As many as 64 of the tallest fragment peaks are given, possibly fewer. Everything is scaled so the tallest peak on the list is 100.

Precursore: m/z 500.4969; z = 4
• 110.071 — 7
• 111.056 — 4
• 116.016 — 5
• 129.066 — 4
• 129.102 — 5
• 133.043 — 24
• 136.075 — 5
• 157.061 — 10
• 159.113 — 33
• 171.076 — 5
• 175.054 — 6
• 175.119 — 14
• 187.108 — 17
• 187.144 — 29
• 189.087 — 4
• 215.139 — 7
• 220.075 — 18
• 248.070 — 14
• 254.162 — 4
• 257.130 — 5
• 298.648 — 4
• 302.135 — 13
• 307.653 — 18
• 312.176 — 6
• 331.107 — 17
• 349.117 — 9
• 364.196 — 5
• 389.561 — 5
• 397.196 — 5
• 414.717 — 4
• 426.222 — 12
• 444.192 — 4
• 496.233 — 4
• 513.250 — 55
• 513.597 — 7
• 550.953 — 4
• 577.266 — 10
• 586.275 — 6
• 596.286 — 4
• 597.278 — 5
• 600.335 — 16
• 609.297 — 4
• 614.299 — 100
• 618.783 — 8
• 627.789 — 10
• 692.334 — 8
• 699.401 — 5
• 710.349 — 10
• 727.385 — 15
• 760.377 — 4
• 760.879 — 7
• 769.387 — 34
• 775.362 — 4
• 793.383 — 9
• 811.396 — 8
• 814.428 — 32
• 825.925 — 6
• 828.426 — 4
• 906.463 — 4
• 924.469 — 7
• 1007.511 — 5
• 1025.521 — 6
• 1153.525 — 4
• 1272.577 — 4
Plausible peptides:
1) C[+57.0215]STLPRPEETTITSNHR [99%]
Mods: carbamidomethylation on C1 | Molecular formula: C81H135N27O30S | Explained intensity: 70% | Bond coverage: 10 of 16 | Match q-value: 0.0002 | Residues whose order the peaks leave open: C1-S2, P5-T10
Identified fragments:
175.119,y1
312.176,y2
426.222,y3
513.250,y4
257.130,y4^2
614.299,y5
307.653,y5^2
727.385,y6
364.196,y6^2
828.426,y7
414.717,y7^2
769.387,y13^2
825.925,y14^2
550.953,y14^3
248.070,b2
349.117,b3
586.275,b10^2
1272.577,b11
596.286,y5-18
597.278,y5-17
298.648,y5-18^2
710.349,y6-17
811.396,y7-17
760.377,y13-18^2
760.879,y13-17^2
331.107,b3-18
444.192,b4-18
1153.525,b10-18
577.266,b10-18^2
627.789,b11-18^2
133.043,a1
220.075,a2
496.233,prec-17^4
171.076,internal-ST-18
187.144,internal-TL-28
189.087,internal-ST
215.139,internal-TL
254.162,internal-PR
609.297,internal-PRPEE
110.071,imm. H

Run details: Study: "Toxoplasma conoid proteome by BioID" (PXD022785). Species of origin: Toxoplasma gondii RH. The study sought to identify conoid-associated proteins in Toxoplasma gondii tachyzoites by proximity biotinylation (BioID). Three apical bait proteins (SAS6L, RNG2, MORN3) were fused to the biotin ligase BirA*, and streptavidin-enriched proteins were compared with those from the untagged parental line by label-free spectral counting. About 2 billion tachyzoites given 150 µM biotin for 24 h, lysed in RIPA, streptavidin magnetic bead enrichment, on-bead trypsin digestion, C18 desalting; nano-UPLC C18 30-min gradient, Q Exactive DDA top-20 HCD, positive mode. Sample conditions: strain: RH Δku80 TATi; material: tachyzoites; treatment: biotin; dose: 150 µM; time: 24 h; medium: ED1 medium in human foreskin fibroblasts; extract: streptavidin pulldown. Digestion: trypsin. The instrument in this experiment was Q Exactive.